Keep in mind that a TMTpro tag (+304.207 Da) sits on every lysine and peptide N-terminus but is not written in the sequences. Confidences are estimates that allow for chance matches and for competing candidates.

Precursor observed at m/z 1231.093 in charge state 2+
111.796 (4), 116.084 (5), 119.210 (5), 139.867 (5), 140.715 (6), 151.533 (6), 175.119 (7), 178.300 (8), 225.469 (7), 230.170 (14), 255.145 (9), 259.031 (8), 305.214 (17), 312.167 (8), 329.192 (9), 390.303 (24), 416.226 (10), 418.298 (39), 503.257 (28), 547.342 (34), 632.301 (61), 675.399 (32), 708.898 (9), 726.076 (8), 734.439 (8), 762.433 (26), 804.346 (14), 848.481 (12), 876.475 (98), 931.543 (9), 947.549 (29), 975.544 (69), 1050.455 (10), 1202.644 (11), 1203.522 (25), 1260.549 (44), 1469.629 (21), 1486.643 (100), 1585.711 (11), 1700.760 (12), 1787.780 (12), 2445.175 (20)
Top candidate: LEQSNVPEGPGSGTGDESSGPR, 99%
Chemical formula: C94[13C]7H162N28[15N]2O41
Calculated monoisotopic mass: 2460.1689 Da
Share of listed intensity explained: 80%
Cleavages seen: 14 of 21
Source protein: Spectrin beta chain (Sptbn2, Q68FG2)
Taxon: Mus musculus
Observed mass: 2460.171 Da
Residues the ladder does not order: P7-E8, P10-T14, G15-D16, G20-P21
Assigned peaks:
1486.643	y16
876.475	b5
975.544	b6
632.301	y6
1260.549	y14
418.298	b1
547.342	b2
675.399	b3
947.549	a6
503.257	y5
762.433	b4
1203.522	y13
390.303	a1
305.214	cleaved tag
804.346	y8
848.481	a5
1585.711	y17
416.226	y4
255.145	y2-NH3
329.192	y3
312.167	y3-NH3
734.439	a4
175.119	y1

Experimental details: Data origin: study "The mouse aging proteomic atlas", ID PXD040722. Sample organism: Mus musculus. Proteins were digested with trypsin. Instrument used: Orbitrap Fusion Lumos.